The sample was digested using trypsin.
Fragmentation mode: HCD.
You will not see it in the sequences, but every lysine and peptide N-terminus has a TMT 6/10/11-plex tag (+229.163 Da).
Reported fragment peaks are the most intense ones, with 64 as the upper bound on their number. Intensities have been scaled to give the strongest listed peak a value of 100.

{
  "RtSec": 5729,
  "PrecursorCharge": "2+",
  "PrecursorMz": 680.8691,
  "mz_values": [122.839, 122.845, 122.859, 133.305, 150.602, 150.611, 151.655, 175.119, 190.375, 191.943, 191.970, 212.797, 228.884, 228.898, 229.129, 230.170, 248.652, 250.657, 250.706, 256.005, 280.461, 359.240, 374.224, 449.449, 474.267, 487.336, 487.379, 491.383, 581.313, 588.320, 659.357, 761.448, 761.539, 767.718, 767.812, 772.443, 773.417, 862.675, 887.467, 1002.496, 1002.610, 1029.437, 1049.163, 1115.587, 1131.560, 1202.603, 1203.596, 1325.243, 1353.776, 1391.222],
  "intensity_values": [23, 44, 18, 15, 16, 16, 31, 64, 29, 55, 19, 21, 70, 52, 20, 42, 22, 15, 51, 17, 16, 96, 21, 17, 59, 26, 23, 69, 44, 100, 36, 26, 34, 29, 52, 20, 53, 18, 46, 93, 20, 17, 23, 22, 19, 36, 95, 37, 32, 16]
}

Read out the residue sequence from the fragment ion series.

Converting the precursor at m/z 680.8691 (2+) to neutral mass gives 1359.724 Da.

y series, read from the C-terminus, beginning at water plus a proton (19.018):
y1 175.119: +156.101 = R
y3 359.240: +184.121 = a gap that may be A + L/I (this step gives no order)
y4 474.267: +115.027 = D
y? 773.417: +299.150 = a gap that may be L/I + W (this step gives no order)
Spacing between the final y ion and MH+: 587.31 = a gap, not read here

With a proton (1.007) as the starting point, the b ladder from the N-terminus reads:
b2 374.224: +373.217 = a gap that may be G + S, after taking off the terminal +229.16 (this step gives no order)
b4 588.320: +214.096 = a gap that may be D + V (this step gives no order)
b5 659.357: +71.037 = A
b6 772.443: +113.086 = L/I
b7 887.467: +115.024 = D
b8 1002.496: +115.029 = D
b9 1115.587: +113.091 = L/I
From the last b ion to the whole peptide (MH+, less water): 227.13 = a gap that may be A + R, or L/I + N, or Q + V (this step gives no order)

Across the two ladders, b 1115.587 to the complement of y 175.119: 71.03 = A

From these steps alone: <373.217><214.096>ALDDLAR. L stands for leucine or isoleucine, which have the same mass.

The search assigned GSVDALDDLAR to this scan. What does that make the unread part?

373.217 Da is [+229.1629]-GS, whose residues add up to 373.216.
214.096 Da is VD, whose residues add up to 214.095.
Whole peptide: calculated 1359.720 Da, measured 1359.724.

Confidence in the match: 99%
Fragment assignments:
mz,ion
175.119,y1
229.129,y2-NH3
230.170,tag ion
359.240,y3
374.224,b2
474.267,y4
588.320,b4
659.357,b5
772.443,b6
773.417,y7
887.467,b7
1002.496,b8
1115.587,b9